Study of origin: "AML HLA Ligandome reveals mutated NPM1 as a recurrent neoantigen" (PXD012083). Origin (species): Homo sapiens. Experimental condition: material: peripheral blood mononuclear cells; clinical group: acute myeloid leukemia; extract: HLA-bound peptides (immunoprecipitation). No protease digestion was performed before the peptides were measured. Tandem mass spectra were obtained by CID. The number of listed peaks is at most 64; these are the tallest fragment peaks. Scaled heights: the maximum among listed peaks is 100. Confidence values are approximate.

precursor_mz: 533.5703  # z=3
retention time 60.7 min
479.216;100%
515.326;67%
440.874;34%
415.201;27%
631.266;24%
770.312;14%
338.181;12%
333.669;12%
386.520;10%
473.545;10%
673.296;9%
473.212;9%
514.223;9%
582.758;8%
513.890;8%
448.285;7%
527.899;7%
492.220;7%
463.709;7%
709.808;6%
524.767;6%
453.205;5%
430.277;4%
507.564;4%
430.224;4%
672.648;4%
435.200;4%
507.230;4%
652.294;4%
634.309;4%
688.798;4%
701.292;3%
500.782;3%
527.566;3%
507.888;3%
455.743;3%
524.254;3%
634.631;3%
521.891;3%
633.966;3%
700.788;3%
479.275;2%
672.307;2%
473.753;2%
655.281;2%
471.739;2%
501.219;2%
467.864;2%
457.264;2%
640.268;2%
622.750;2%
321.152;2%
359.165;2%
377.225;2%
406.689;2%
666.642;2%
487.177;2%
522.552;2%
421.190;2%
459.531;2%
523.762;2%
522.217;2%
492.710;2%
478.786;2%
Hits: {"YDRGYDRGYDRY": "firm"}
Molecular formula: C70H95N21O23
Monoisotopic mass: 1597.6910 Da
From protein: Transformer-2 protein homolog alpha (TRA2A, Q13595)
Protein positions: 238-249
Organism: Homo sapiens
Order not shown by the fragments: G8-Y9, R11-Y12
Peak labels:
y2-NH3 321.152
y2 338.181
y6-NH3²⁺ 406.689
y6²⁺ 415.201
b3 435.200
y10³⁺ 440.874
y3 453.205
b7²⁺ 463.709
y11³⁺ 479.216
b4 492.220
precursor-H2O³⁺ 527.566
precursor-NH3³⁺ 527.899
y9²⁺ 582.758
b10-NH3²⁺ 622.750
b10²⁺ 631.266
y10-NH3²⁺ 652.294
b5 655.281
y5 673.296
y11-NH3²⁺ 709.808
b6 770.312